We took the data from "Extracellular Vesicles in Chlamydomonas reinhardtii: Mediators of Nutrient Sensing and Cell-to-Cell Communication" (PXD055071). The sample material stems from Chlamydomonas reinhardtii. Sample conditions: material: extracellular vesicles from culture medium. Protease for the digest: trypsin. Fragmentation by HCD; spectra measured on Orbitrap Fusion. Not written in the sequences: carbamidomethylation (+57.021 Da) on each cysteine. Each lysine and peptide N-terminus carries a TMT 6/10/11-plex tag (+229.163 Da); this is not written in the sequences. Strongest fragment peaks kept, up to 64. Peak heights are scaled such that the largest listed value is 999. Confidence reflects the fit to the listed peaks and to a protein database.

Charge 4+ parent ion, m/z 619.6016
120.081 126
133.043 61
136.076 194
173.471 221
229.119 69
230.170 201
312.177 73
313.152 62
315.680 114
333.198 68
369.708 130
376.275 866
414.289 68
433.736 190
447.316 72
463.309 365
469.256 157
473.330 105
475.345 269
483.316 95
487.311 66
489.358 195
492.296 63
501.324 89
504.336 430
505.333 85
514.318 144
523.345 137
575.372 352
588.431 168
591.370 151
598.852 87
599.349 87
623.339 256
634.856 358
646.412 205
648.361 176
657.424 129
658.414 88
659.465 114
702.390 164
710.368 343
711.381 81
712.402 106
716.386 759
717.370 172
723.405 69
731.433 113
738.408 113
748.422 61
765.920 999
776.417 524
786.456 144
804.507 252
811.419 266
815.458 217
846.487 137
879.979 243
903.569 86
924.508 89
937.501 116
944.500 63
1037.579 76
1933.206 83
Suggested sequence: AAQLRPEMAAYVVEAAAQK, 0.99
PTMs: only the fixed ones; Molecular formula: C104[13C]8H185N27[15N]2O31S; Precursor mass error: +2.1 ppm; Bonds covered: 9 of 18; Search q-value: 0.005
Identified fragments: imm. Y = 136.076, cleaved tag = 230.170, y(1) = 376.275, y(2)-NH3 = 487.311, y(2) = 504.336, y(3) = 575.372, b(10)^2 = 634.856, y(4) = 646.412, b(11)^2 = 716.386, b(12)^2 = 765.920, b(13)^2 = 815.458, y(6) = 846.487, b(14)^2 = 879.979